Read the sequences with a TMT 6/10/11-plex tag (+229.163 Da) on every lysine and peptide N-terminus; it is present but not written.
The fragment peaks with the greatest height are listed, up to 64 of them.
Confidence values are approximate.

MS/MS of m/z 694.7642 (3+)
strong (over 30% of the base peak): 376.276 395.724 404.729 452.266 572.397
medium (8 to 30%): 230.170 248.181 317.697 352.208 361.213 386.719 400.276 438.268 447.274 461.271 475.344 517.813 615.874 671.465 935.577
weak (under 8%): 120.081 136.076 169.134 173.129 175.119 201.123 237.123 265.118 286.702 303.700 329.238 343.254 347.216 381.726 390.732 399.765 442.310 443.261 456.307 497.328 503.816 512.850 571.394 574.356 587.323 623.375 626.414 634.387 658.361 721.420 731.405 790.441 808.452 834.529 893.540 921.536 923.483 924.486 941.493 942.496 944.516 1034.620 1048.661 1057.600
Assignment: VAPHSSIILTYVPVK (99%)
Mods: only the fixed ones
Molecular formula: C93[13C]8H166N20[15N]2O24
Monoisotopic mass: 2081.2654 Da
Intensity explained: 80%
Cleavages seen: 14 of 14
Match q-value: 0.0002
Protein match: alpha-glucosidase (CD98hc, A0A0B4KGE4)
Location: 613-627
Neutral mass: 2081.271 Da
Residues whose order the peaks leave open: none
Assignments:
136.076  imm. Y
173.129  SI-CO internal
201.123  SI internal
230.170  cleaved tag
237.123  TY-CO internal
265.118  TY internal
286.702  y3++
317.697  b4++
329.238  b1
352.208  b5-H2O++
361.213  b5++
376.276  y1
395.724  b6-H2O++
400.276  b2
404.729  b6++
452.266  b7-H2O++
461.271  b7++
475.344  y2
497.328  b3
517.813  b8++
572.397  y3
574.356  b9++
615.874  b10-H2O++
634.387  b4
671.465  y4
721.420  b5
790.441  b6-H2O
808.452  b6
834.529  y5
893.540  a7
921.536  b7
935.577  y6
1034.620  b8
1048.661  y7

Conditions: Organism of origin: Drosophila melanogaster. Recorded for this sample: run type: fraction series; strain: w1118; material: thorax (skeletal muscle), male; mixed conditions: age 1 week and 8 weeks; fraction: 13. The proteins underwent trypsin digestion. The instrument was Orbitrap Fusion, and the fragmentation method was HCD.